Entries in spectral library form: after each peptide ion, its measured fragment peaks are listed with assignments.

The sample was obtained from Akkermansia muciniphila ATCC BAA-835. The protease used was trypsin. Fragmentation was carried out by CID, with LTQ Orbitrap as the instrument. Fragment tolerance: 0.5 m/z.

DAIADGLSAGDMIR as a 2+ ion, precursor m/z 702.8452
moz 240.28 relInt 13.5; moz 271.60 relInt 15.0; moz 283.35 relInt 7.7; moz 288.24 relInt 11.9 ion y2; moz 289.28 relInt 29.6; moz 299.92 relInt 9.8 ion b3; moz 340.95 relInt 10.7; moz 362.54 relInt 9.8;
moz 371.13 relInt 12.1 ion b4; moz 389.32 relInt 9.3; moz 397.95 relInt 8.1; moz 413.11 relInt 11.4; moz 418.48 relInt 9.9; moz 430.12 relInt 6.7; moz 444.22 relInt 5.8; moz 448.23 relInt 8.5;
moz 486.14 relInt 6.6 ion b5; moz 488.12 relInt 5.9; moz 489.06 relInt 7.2; moz 492.98 relInt 8.2; moz 503.32 relInt 13.6; moz 510.89 relInt 8.2; moz 516.88 relInt 10.5; moz 520.71 relInt 7.1;
moz 523.00 relInt 5.7; moz 534.37 relInt 16.6 ion y4; moz 544.71 relInt 22.4; moz 545.42 relInt 9.2; moz 546.84 relInt 13.7; moz 553.03 relInt 35.6 ion y11++; moz 556.41 relInt 13.4; moz 567.15 relInt 8.5;
moz 580.56 relInt 9.3; moz 589.22 relInt 5.8; moz 591.37 relInt 43.5 ion y5; moz 609.54 relInt 7.7; moz 612.28 relInt 11.5; moz 613.46 relInt 7.1; moz 628.49 relInt 11.7; moz 629.24 relInt 14.2;
moz 641.86 relInt 16.2; moz 645.25 relInt 7.9; moz 655.65 relInt 22.2; moz 656.33 relInt 22.2 ion b7; moz 658.63 relInt 14.8; moz 662.09 relInt 41.6 ion y6; moz 667.30 relInt 23.3; moz 669.23 relInt 11.1;
moz 671.94 relInt 14.3; moz 673.19 relInt 9.9; moz 674.84 relInt 12.7; moz 679.39 relInt 13.9; moz 680.37 relInt 8.4; moz 682.65 relInt 16.3; moz 684.37 relInt 100.0; moz 685.08 relInt 53.3;
moz 686.19 relInt 17.1; moz 693.77 relInt 23.8 ion p-H2O++; moz 694.69 relInt 8.1; moz 725.00 relInt 6.0; moz 743.18 relInt 65.1 ion b8; moz 747.44 relInt 8.9; moz 749.44 relInt 87.9 ion y7; moz 776.81 relInt 5.5;
moz 796.12 relInt 54.3; moz 814.11 relInt 42.3 ion b9; moz 824.48 relInt 7.3; moz 861.26 relInt 9.6; moz 862.55 relInt 20.7; moz 865.76 relInt 11.5; moz 870.41 relInt 13.9; moz 871.38 relInt 12.4;
moz 882.41 relInt 9.3; moz 883.08 relInt 5.9; moz 916.40 relInt 7.6; moz 919.30 relInt 62.3 ion y9; moz 940.60 relInt 6.8; moz 943.08 relInt 6.5; moz 975.10 relInt 5.9; moz 980.66 relInt 6.2;
moz 989.49 relInt 8.5; moz 990.66 relInt 5.7; moz 1009.19 relInt 7.8; moz 1017.54 relInt 11.1; moz 1018.48 relInt 6.4; moz 1019.30 relInt 8.9; moz 1025.40 relInt 5.7; moz 1034.54 relInt 39.6 ion y10;
moz 1069.67 relInt 6.3; moz 1075.35 relInt 6.7; moz 1087.66 relInt 6.7; moz 1099.41 relInt 20.2 ion b12-H2O; moz 1105.37 relInt 43.5 ion y11; moz 1117.05 relInt 38.8; moz 1128.82 relInt 15.3; moz 1146.07 relInt 8.6;
moz 1151.06 relInt 6.9; moz 1230.32 relInt 49.1 ion b13; moz 1262.68 relInt 5.5; moz 1311.11 relInt 10.2
Certainty: confident, 99%